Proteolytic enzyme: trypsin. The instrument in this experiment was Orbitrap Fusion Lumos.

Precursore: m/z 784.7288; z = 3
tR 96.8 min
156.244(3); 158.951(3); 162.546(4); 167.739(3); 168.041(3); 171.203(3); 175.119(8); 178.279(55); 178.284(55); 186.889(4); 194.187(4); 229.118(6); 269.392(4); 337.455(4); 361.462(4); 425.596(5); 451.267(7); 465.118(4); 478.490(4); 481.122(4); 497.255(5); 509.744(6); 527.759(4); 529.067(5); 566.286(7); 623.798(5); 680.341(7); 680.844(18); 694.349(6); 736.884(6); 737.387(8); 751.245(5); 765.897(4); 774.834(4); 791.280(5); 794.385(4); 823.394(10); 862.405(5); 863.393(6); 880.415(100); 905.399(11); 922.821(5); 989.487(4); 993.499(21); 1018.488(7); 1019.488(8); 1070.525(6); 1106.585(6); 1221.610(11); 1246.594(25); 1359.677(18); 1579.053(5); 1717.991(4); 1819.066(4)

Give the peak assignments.
m/z 175.119: y1
m/z 229.118: internal LD
m/z 451.267: y3
m/z 497.255: y8++
m/z 694.349: y5
m/z 823.394: y6
m/z 862.405: y7-H2O
m/z 863.393: y7-NH3
m/z 880.415: y7
m/z 905.399: b9
m/z 993.499: y8
m/z 1018.488: b10
m/z 1019.488: b10 13C
m/z 1106.585: y9
m/z 1221.610: y10
m/z 1246.594: b12
m/z 1359.677: b13

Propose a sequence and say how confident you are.
ALGFGSDQEILDLIGENEYLR
Posterior probability: 0.99

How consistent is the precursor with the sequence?
Theoretical m/z = 784.7288, thus error = 0.0 ppm.

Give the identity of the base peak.
The peak at m/z 880.415 belongs to y7, i.e. the last 7 residues (GENEYLR), charge 1+.

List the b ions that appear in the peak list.
b9, b10, b12 and b13.